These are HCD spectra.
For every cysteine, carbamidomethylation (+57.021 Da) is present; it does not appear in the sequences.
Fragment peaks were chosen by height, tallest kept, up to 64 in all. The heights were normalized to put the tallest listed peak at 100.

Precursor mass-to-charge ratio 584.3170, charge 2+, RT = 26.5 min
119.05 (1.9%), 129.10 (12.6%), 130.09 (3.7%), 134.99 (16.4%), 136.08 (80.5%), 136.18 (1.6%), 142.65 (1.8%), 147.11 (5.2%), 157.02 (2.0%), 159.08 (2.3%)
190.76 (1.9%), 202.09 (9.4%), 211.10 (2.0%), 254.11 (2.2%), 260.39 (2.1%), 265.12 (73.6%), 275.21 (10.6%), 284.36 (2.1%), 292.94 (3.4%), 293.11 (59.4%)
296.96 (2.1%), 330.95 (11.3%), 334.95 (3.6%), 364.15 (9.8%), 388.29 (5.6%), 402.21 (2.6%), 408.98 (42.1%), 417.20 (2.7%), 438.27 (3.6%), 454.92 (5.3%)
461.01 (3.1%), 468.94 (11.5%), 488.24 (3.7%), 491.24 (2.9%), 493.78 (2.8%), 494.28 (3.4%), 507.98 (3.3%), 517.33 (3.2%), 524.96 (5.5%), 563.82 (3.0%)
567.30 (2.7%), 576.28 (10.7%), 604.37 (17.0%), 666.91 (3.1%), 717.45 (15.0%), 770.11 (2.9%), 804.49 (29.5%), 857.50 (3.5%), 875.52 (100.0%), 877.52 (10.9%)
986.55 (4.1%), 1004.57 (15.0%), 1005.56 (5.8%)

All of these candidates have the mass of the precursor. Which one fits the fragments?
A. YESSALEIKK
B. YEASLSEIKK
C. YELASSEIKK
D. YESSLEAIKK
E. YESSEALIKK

Answer: B
Tally of matched b and y ions: 8 for A, 12 for B, 9 for C, 7 for D and 7 for E.

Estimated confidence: very high
Identified fragments: 875.52: y(8), 136.08: immonium Y, 265.12: a(2), 293.11: b(2), 804.49: y(7), 604.37: y(5), 1004.57: y(9), 717.45: y(6), 129.10: y(1)-H2O, 275.21: y(2), 364.15: b(3), 388.29: y(3), 147.11: y(1), 986.55: y(9)-H2O, 130.09: y(1)-NH3, 438.27: y(8)++, 857.50: y(8)-H2O, 494.28: y(9)-NH3++, 517.33: y(4), 493.78: y(9)-H2O++, 417.20: int SLSE, 159.08: int AS